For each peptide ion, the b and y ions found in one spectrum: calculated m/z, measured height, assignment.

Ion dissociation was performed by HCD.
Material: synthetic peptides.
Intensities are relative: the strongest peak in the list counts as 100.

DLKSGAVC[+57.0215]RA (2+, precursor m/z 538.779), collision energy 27
229.118=5 <b2+>
246.156=1 <y2+>
357.213=8 <b3+>
406.187=6 <y3+>
416.205=5 <b8++>
424.724=94 <y8++>
444.245=14 <b4+>
481.266=69 <y9++>
494.256=5 <b9++>
501.267=2 <b5+>
505.255=9 <y4+>
572.304=3 <b6+>
576.292=7 <y5+>
633.314=33 <y6+>
671.372=2 <b7+>
720.346=100 <y7+>
848.441=12 <y8+>

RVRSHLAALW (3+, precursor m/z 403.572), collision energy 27
205.097=24 <y1+>
250.159=1 <b4++>
318.181=2 <y2+>
318.688=1 <b5++>
375.230=3 <b6++>
389.218=1 <y3+>
410.749=17 <b7++>
412.278=1 <b3+>
446.267=100 <b8++>
502.809=78 <b9++>
636.369=1 <b5+>
820.490=1 <b7+>
891.527=1 <b8+>

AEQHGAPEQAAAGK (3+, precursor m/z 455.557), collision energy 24
147.113=4 <y1+>
173.608=1 <y4++>
201.087=11 <b2+>
204.134=14 <y2+>
209.126=2 <y5++>
273.156=5 <y6++>
275.171=19 <y3+>
297.635=8 <b6++>
346.162=24 <b7++>
346.208=35 <y4+>
386.203=76 <y8++>
410.683=24 <b8++>
417.246=72 <y5+>
466.204=7 <b4+>
474.712=27 <b9++>
510.231=10 <b10++>
518.762=3 <y11++>
523.226=11 <b5+>
545.304=43 <y6+>
545.749=3 <b11++>
582.791=6 <y12++>
594.263=100 <b6+>
647.313=8 <y13++>
674.347=15 <y7+>
691.316=3 <b7+>
771.400=15 <y8+>
820.358=32 <b8+>
899.458=2 <y10+>
948.417=4 <b9+>

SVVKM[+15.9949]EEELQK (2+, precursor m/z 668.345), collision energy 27
147.113=31 <y1+>
187.108=45 <b2+>
275.171=21 <y2+>
286.176=16 <b3+>
388.255=18 <y3+>
414.271=5 <b4+>
474.721=6 <b8++>
517.298=10 <y4+>
525.760=51 <y8++>
531.263=5 <b9++>
561.307=7 <b5+>
575.295=100 <y9++>
624.829=4 <y10++>
646.341=9 <y5+>
690.349=6 <b6+>
775.383=18 <y6+>
819.392=9 <b7+>
922.419=53 <y7+>
948.434=21 <b8+>
1050.514=34 <y8+>
1061.518=23 <b9+>
1149.582=20 <y9+>
1189.577=15 <b10+>

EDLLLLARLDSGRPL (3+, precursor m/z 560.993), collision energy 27
132.102=29 <y1+>
229.155=21 <y2+>
245.077=24 <b2+>
358.161=15 <b3+>
457.264=8 <y8++>
471.245=7 <b4+>
492.783=39 <y9++>
529.309=5 <y5+>
549.325=75 <y10++>
605.867=100 <y11++>
662.409=36 <y12++>
718.951=15 <y13++>
768.450=7 <b7+>